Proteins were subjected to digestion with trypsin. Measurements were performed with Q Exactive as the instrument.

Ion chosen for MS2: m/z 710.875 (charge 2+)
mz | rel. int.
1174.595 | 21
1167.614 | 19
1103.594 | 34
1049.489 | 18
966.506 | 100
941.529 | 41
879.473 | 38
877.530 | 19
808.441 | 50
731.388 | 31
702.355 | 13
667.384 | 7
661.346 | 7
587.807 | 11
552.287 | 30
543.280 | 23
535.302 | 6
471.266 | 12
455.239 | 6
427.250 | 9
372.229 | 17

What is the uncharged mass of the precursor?
A neutral mass of 1419.735 Da follows from (m/z − 1.00728) × 2.

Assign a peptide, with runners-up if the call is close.
VFAHSAPIFFER
Assignment confidence: almost certain

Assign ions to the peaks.
- a4, 427.250
- b4, 455.239
- y9-H2O 2+, 543.280
- y9 2+, 552.287
- y10 2+, 587.807
- y11 2+, 661.346
- parent-NH3 2+, 702.355
- y6, 808.441
- y7, 879.473
- y8, 966.506
- y10, 1174.595

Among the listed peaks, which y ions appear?
y6, y7, y8, y9, y10 and y11.

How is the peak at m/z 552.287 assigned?
Ion y9 2+ is the peak at m/z 552.287: the last 9 residues (HSAPIFFER), charge 2+.

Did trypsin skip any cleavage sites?
Zero.